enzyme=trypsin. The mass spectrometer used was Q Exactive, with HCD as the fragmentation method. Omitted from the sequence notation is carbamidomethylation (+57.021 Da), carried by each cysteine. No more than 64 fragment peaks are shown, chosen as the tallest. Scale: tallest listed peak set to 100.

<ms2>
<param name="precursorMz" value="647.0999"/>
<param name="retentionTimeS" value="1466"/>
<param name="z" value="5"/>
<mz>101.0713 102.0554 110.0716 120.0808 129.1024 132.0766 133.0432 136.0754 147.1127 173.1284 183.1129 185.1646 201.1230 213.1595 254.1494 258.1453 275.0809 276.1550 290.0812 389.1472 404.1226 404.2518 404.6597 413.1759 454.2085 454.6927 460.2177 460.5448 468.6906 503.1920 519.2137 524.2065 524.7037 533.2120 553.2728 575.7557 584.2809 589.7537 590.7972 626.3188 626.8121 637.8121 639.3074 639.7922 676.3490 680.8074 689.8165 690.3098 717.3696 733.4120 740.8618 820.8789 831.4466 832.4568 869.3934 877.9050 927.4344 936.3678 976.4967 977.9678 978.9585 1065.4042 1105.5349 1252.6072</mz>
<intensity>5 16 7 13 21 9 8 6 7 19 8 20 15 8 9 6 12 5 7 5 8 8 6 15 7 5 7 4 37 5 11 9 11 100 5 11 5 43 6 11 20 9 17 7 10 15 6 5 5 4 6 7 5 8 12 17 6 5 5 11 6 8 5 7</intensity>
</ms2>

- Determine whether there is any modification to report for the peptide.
  No, there is none to report.

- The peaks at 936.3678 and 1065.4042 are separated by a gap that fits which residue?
  They sit 129.0364 apart, and that matches glutamate (E) (residue mass 129.0426).

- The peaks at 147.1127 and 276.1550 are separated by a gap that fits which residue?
  It works out to 129.0423, which fits glutamate (E) (residue mass 129.0426).

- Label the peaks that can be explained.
  101.0713 (Q immonium) | 102.0554 (E immonium) | 110.0716 (H immonium) | 120.0808 (F immonium) | 129.1024 (y1-18) | 133.0432 (C(cam) immonium) | 147.1127 (y1) | 173.1284 (int VT-28) | 183.1129 (int VT-18) | 185.1646 (int IV-28) | 201.1230 (int VT) | 213.1595 (int IV) | 258.1453 (y2-18) | 275.0809 (int NC) | 276.1550 (y2) | 290.0812 (int CE) | 389.1472 (int CEV) | 404.1226 (int NCE) | 404.2518 (y3) | 404.6597 (b9^2+) | 460.2177 (b14^3+) | 468.6906 (b10^2+) | 503.1920 (int VNCE) | 524.2065 (b11-18^2+) | 524.7037 (b11-17^2+) | 533.2120 (b11^2+) | 553.2728 (y9^2+) | 589.7537 (b12^2+) | 626.8121 (y10^2+) | 676.3490 (y11^2+) | 680.8074 (b14-18^2+) | 689.8165 (b14^2+) | 733.4120 (y6) | 740.8618 (y12^2+) | 820.8789 (y13^2+) | 869.3934 (y14-17^2+) | 877.9050 (y14^2+) | 927.4344 (y15^2+) | 936.3678 (b10) | 976.4967 (y8) | 977.9678 (y16^2+) | 1065.4042 (b11) | 1105.5349 (y9) | 1252.6072 (y10)

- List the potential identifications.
  1) GSHSHGMGGQEIVTVNCEVFENENSKKEK (confidence 99%)